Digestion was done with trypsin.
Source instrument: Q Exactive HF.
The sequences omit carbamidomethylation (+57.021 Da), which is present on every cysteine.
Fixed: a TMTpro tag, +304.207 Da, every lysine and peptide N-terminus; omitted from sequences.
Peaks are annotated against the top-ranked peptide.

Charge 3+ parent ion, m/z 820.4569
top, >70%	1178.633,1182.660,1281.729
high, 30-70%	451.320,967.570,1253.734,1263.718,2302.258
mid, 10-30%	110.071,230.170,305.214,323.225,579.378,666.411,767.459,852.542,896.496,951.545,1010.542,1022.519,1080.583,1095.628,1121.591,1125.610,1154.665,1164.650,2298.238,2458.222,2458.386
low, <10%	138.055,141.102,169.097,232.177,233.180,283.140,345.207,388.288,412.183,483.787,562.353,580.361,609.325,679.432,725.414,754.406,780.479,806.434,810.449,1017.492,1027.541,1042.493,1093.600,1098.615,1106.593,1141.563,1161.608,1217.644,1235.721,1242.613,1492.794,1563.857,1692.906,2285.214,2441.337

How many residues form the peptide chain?
Its length is 14 residues.

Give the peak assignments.
451.320 (y1 +K) | 579.378 (y2 +Q) | 666.411 (y3 +S) | 767.459 (y4 +T) | 896.496 (y5 +E) | 1010.542 (y6 +N) | 1178.633 (y8 +PA) | 1492.794 (y11 +QSV) | 852.542 (b2 +KD) | 967.570 (b3 +D) | 1095.628 (b4 +Q) | 1182.660 (b5 +S) | 1281.729 (b6 +V) | 725.414 (b8++ +PA) | 1563.857 (b9 +N) | 1692.906 (b10 +E) | 562.353 (y2-NH3) | 1161.608 (y8-NH3) | 1164.650 (b5-H2O) | 1263.718 (b6-H2O) | 1154.665 (a5) | 1253.734 (a6) | 141.102 (internal PA-CO) | 169.097 (internal PA) | 283.140 (internal PAN) | 412.183 (internal PANE) | 305.214 (cleaved tag)

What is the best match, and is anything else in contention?
KDDQSVPANETSQK (0.99)

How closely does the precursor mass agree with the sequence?
The theoretical value, m/z 820.4568, yields a relative error of +0.1 ppm.

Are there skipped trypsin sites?
The peptide has 1, after K1.

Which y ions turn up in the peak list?
y1, y2, y3, y4, y5, y6, y8 and y11.